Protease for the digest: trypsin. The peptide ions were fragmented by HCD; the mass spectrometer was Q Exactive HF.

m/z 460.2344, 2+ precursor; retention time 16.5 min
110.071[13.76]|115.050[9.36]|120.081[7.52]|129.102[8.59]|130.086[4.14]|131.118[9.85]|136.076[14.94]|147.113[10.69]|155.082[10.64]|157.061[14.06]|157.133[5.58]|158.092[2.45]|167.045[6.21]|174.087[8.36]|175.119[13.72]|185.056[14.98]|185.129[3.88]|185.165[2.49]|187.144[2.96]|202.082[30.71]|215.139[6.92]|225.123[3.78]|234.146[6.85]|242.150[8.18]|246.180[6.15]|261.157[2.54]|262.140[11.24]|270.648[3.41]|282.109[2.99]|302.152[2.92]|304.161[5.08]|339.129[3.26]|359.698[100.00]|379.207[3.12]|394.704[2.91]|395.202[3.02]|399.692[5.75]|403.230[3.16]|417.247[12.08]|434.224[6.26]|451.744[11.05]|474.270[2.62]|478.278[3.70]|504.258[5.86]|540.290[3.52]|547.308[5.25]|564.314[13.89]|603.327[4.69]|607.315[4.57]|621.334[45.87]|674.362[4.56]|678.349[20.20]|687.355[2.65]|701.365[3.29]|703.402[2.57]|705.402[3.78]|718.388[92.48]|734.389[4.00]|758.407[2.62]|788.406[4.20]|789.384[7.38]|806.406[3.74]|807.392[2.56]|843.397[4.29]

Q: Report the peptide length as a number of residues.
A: Peptide length = 8 residues.

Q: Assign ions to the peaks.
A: imm. F (120.08); PG internal (155.08); y1-NH3 (158.09); a2 (174.09); y1 (175.12); b2-NH3 (185.06); b2 (202.08); b3-NH3 (282.11); PGF internal (302.15); y2 (304.16); b4-NH3 (339.13); y6++ (359.70); y3 (417.25); y4 (564.31); y5-H2O (603.33); y5 (621.33); y6-NH3 (701.37); y6 (718.39)

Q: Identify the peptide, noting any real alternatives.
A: SNPGFLER - secure
Probable co-eluting peptide: MNAVGWGGK, charge 2, m/z 460.23; its peaks: y1 (147.11); y3 (261.16); y5 (504.26); y7 (674.36); y8 (788.41)